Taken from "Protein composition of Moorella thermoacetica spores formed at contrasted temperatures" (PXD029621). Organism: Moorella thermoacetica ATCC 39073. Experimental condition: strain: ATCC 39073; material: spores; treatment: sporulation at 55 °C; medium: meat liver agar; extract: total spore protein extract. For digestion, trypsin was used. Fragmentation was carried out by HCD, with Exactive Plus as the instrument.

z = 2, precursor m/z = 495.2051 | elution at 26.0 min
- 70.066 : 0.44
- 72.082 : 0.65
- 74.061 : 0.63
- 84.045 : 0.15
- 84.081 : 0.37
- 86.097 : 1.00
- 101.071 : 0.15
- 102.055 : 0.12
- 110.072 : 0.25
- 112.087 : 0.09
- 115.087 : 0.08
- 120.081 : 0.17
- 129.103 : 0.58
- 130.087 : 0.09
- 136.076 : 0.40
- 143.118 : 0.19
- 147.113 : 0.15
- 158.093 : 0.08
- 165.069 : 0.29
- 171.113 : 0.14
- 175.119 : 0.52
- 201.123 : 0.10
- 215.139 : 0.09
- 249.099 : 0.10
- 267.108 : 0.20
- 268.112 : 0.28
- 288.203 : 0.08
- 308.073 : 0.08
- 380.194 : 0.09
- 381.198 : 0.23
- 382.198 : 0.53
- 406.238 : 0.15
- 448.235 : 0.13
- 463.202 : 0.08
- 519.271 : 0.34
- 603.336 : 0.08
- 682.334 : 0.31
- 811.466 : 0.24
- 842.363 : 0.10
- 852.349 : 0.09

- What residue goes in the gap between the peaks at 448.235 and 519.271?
  That is a gap of 71.036, so it matches alanine (A) (residue mass 71.037).

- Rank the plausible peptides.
  M(+15.99)C(+57.02)YAC(+57.02)IR (0.99)

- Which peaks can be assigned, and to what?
  86.097 L/I immonium
112.087 R-NH3 immonium
136.076 Y immonium
158.093 y1-NH3
175.119 y1
288.203 y2
308.073 b2
448.235 y3
463.202 p-CH4SO^2
519.271 y4
682.334 y5
842.363 y6

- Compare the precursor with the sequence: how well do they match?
  Error in ppm: +2.8 (calculated m/z 495.2037).

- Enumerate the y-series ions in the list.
  y1, y2, y3, y4, y5 and y6.

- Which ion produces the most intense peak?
  m/z 86.097 is assigned as L/I immonium, that is, the immonium ion of leucine or isoleucine.